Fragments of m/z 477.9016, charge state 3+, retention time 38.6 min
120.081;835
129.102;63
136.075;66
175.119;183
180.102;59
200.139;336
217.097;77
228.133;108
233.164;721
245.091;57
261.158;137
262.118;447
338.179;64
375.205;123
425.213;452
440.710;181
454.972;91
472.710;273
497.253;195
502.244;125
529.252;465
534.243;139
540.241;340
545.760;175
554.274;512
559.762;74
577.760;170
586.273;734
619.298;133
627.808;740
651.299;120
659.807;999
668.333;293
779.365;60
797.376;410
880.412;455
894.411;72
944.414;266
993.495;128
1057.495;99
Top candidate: IFNLM[Oxidation]EKDSYR (high, 99%)
Molecular formula: C63H98N16O20S
Explained intensity: 89%
Source protein: Regulator of G-protein signaling 4 (RGS4, P49798)
Position in protein: 156-166
Species: Homo sapiens
Measured neutral mass: 1430.683 Da
Peak assignments:
immonium F 120.081
immonium Y 136.075
y1 175.119
int(NL-CO) 200.139
int(NL) 228.133
a2 233.164
b2 261.158
int(FN) 262.118
y2 338.179
b3 375.205
y3 425.213
y7-CH4SO²⁺ 440.710
y7²⁺ 472.710
y8-CH4SO²⁺ 497.253
y8²⁺ 529.252
y4 540.241
y9-CH4SO²⁺ 554.274
y9-NH3²⁺ 577.760
y9²⁺ 586.273
y10-CH4SO²⁺ 627.808
y10²⁺ 659.807
y5 668.333
y6-H2O 779.365
y6 797.376
y7-CH4SO 880.412
y7 944.414
y8-CH4SO 993.495
y8 1057.495

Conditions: The sample is from Homo sapiens. Proteins were digested with trypsin. Which fragmentation method? HCD.